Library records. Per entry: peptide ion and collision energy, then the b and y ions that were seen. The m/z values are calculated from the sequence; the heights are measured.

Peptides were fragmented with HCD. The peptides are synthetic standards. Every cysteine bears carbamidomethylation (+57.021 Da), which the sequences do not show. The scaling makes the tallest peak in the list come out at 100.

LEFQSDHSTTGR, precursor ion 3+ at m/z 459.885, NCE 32
175.1190	10	y1+
232.1404	9	y2+
243.1339	51	b2+
329.6670	22	y6++
333.1881	13	y3+
390.2024	2	b3+
430.6965	44	y8++
434.2358	26	y4+
494.7258	23	y9++
521.2678	65	y5+
568.2599	100	y10++
632.7812	34	y11++
658.3267	59	y6+
773.3536	23	y7+
860.3857	89	y8+
988.4443	10	y9+

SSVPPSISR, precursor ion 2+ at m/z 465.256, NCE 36
175.0713	9	b2+
175.1190	18	y1+
262.1510	5	y2+
280.1635	34	y5++
328.6899	54	y6++
375.2350	2	y3+
462.2671	17	y4+
559.3198	98	y5+
656.3726	100	y6+
755.4410	2	y7+

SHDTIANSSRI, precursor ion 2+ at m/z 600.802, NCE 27
225.0982	99	b2+
288.2030	1	y2+
340.1252	34	b3+
375.2350	3	y3+
441.1729	23	b4+
462.2671	7	y4+
535.2547	13	b10++
554.2569	16	b5+
557.2860	30	y10++
576.3100	17	y5+
625.2940	9	b6+
647.3471	64	y6+
739.3369	3	b7+
760.4312	26	y7+
826.3690	1	b8+
861.4789	43	y8+
976.5058	100	y9+

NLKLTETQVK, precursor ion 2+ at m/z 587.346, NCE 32
147.1128	18	y1+
228.1343	24	b2+
246.1812	14	y2+
356.2292	9	b3+
374.2398	5	y3+
400.7292	2	b7++
409.7346	1	y7++
469.3133	20	b4+
473.7820	57	y8++
475.2875	20	y4+
530.3240	11	y9++
604.3301	12	y5+
699.4036	5	b6+
705.3777	68	y6+
800.4512	16	b7+
818.4618	100	y7+
928.5098	10	b8+
946.5568	53	y8+
1027.5782	3	b9+
1059.6409	1	y9+